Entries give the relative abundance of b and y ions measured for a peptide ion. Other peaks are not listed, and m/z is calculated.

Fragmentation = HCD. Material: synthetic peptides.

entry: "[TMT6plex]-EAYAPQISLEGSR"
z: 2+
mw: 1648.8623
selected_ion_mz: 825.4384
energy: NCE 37
mass: [175.119, 262.151, 319.172, 359.213, 381.211, 430.250, 445.241, 448.215, 493.767, 561.299, 593.313, 648.331, 664.350, 761.415, 889.474, 986.527, 1002.546, 1057.564, 1089.578, 1202.662, 1220.627, 1291.664, 1331.704, 1475.758]
height: [29, 3, 51, 69, 3, 66, 3, 6, 2, 6, 80, 13, 100, 13, 39, 70, 9, 33, 8, 4, 27, 38, 5, 9]
ion: ["y1+", "y2+", "y3+", "b1+", "y7++", "b2+", "y8++", "y4+", "y9++", "y5+", "b3+", "y6+", "b4+", "y7+", "y8+", "y9+", "b7+", "y10+", "b8+", "b9+", "y11+", "y12+", "b10+", "b12+"]

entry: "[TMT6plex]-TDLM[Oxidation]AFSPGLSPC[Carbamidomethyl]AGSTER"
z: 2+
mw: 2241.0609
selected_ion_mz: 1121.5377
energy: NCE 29
mass: [175.119, 331.218, 446.245, 549.263, 559.329, 706.364, 777.401, 877.383, 924.470, 964.415, 1011.502, 1134.521, 1231.574, 1278.660, 1318.606, 1365.692, 1465.674, 1536.711]
height: [21, 14, 71, 7, 29, 14, 14, 36, 21, 21, 29, 7, 100, 7, 50, 14, 29, 29]
ion: ["y1+", "b1+", "b2+", "y5+", "b3+", "b4+", "b5+", "y8+", "b6+", "y9+", "b7+", "y11+", "y12+", "b10+", "y13+", "b11+", "y14+", "y15+"]

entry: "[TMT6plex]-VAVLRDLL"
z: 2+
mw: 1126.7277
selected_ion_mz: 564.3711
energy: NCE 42
mass: [132.102, 245.186, 329.239, 384.768, 400.276, 442.282, 498.824, 499.344, 516.314, 612.428, 728.466, 799.504]
height: [9, 6, 38, 24, 50, 68, 5, 100, 7, 36, 12, 39]
ion: ["y1+", "y2+", "b1+", "b5++", "b2+", "b6++", "b7++", "b3+", "y4+", "b4+", "y6+", "y7+"]

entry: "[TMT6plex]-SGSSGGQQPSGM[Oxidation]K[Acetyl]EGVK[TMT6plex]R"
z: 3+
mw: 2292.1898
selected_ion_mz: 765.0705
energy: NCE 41
mass: [175.119, 317.202, 344.737, 374.224, 409.258, 461.256, 494.311, 532.377, 548.288, 605.309, 662.331, 790.389, 817.509, 918.448, 987.615, 1159.554, 1375.756]
height: [48, 24, 51, 10, 11, 31, 19, 9, 47, 57, 59, 100, 15, 76, 13, 5, 7]
ion: ["y1+", "b1+", "y4++", "b2+", "y5++", "b3+", "y6++", "y2+", "b4+", "b5+", "b6+", "b7+", "y5+", "b8+", "y6+", "b11+", "y10+"]

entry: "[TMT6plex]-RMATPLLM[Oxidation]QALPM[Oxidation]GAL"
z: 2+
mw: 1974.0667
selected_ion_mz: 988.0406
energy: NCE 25
mass: [386.271, 504.249, 588.349, 617.333, 644.359, 679.878, 689.397, 736.420, 784.946, 858.464, 886.975, 899.533, 922.493, 1012.617, 1159.653, 1286.685, 1287.711, 1358.749, 1471.833]
height: [2, 100, 4, 9, 6, 19, 15, 47, 4, 13, 9, 9, 36, 9, 4, 4, 4, 6, 51]
ion: ["b1+", "y5+", "b3+", "y6+", "b9++", "b10++", "b4+", "b11++", "b12++", "b13++", "b14++", "b6+", "b15++", "b7+", "b8+", "y12+", "b9+", "b10+", "b11+"]

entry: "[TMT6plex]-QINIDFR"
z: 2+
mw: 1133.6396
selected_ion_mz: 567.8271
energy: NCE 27
mass: [175.119, 322.187, 358.229, 813.467]
height: [3, 100, 3, 56]
ion: ["y1+", "y2+", "b1+", "b5+"]

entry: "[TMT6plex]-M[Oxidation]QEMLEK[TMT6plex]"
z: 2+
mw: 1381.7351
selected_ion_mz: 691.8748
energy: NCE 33
mass: [376.276, 377.206, 505.318, 618.402, 634.307, 749.443, 765.347, 878.485, 1006.544]
height: [100, 40, 39, 38, 18, 38, 7, 20, 24]
ion: ["y1+", "b1+", "y2+", "y3+", "b3+", "y4+", "b4+", "y5+", "y6+"]

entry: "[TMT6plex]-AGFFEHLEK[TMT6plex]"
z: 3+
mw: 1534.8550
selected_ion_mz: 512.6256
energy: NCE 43
mass: [120.081, 301.207, 358.229, 376.276, 378.234, 459.737, 505.318, 618.402, 652.366, 755.461, 781.408, 884.504, 918.467]
height: [32, 10, 23, 35, 7, 13, 100, 38, 36, 5, 43, 1, 1]
ion: ["immonium F", "b1+", "b2+", "y1+", "y4++", "b6++", "y2+", "y3+", "b4+", "y4+", "b5+", "y5+", "b6+"]